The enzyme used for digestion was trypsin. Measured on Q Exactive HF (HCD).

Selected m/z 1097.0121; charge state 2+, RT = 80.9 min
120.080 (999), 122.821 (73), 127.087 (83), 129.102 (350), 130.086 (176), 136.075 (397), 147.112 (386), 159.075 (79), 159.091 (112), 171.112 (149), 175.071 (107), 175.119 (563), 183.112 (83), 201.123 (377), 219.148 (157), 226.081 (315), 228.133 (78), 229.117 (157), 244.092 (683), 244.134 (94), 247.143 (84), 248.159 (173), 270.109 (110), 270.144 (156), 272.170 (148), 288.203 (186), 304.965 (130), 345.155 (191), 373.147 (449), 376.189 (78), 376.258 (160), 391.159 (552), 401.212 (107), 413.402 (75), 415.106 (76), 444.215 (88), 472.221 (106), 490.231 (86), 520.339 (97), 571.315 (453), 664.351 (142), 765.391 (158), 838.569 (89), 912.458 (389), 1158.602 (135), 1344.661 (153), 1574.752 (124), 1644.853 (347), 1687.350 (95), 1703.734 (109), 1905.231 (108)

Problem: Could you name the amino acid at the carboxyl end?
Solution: K, lysine.

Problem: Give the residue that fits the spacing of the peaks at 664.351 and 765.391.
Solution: Delta = 101.040; match: threonine (T) (residue mass 101.048).

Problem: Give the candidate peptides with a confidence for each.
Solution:
- ENFVETEGEFVFTTSLDTK: 99%

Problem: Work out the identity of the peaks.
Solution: imm. F (120.080) | y1-H2O (129.102) | y1-NH3 (130.086) | y1 (147.112) | internal-SL-H2O (183.112) | internal-SL (201.123) | internal-FV-CO (219.148) | b2-H2O (226.081) | internal-VE (229.117) | b2 (244.092) | internal-FV (247.143) | y2 (248.159) | b3-H2O (373.147) | b3 (391.159) | b4-H2O (472.221) | b4 (490.231) | y6 (664.351) | y7 (765.391) | y8 (912.458) | y10 (1158.602) | y12 (1344.661) | y14 (1574.752)

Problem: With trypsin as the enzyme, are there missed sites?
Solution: It has none.

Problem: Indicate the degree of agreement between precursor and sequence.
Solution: The calculated m/z comes out at 1097.0153, for an error of -2.9 ppm.

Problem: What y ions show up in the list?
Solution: y1, y2, y6, y7, y8, y10, y12 and y14.